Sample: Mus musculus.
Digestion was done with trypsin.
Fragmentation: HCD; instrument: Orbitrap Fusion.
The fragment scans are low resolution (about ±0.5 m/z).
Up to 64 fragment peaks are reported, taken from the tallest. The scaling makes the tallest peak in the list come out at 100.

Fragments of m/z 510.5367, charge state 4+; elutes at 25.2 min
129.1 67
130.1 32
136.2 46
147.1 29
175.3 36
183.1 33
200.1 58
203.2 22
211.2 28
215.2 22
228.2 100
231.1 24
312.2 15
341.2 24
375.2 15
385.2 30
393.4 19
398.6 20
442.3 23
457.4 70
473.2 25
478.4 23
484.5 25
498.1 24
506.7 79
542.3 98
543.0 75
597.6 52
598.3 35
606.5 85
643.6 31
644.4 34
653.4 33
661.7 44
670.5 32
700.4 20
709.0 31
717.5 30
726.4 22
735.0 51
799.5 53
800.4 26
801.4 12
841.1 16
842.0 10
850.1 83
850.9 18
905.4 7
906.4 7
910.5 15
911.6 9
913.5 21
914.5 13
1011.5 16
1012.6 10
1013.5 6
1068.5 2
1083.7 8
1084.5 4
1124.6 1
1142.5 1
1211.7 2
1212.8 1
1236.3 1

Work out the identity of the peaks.
129.1  y1-H2O+
147.1  y1+
200.1  a2+
211.2  b2-NH3+
228.2  b2+
231.1  y2-NH3+
341.2  b3+
385.2  y4-NH3+
442.3  b4+
457.4  y8++
506.7  y9++
542.3  y10++
598.3  b16+++
606.5  y11++
670.5  y12++
700.4  b6+
735.0  y13++
799.5  y14++
841.1  y15-H2O++
850.1  y15++
913.5  y8+
914.5  y8+ M+1
1083.7  y10+
1084.5  y10+ M+1
1211.7  y11+
1212.8  y11+ M+1

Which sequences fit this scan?
* LNITEEQQAVLNRKGPTK, probability 0.99

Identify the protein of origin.
Echinoderm microtubule-associated protein-like 1 (Eml1, Q05BC3), residues 66 to 83.

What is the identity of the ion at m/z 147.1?
At m/z 147.1 the ion is y1+, which denotes the last residue (K), charge 1+.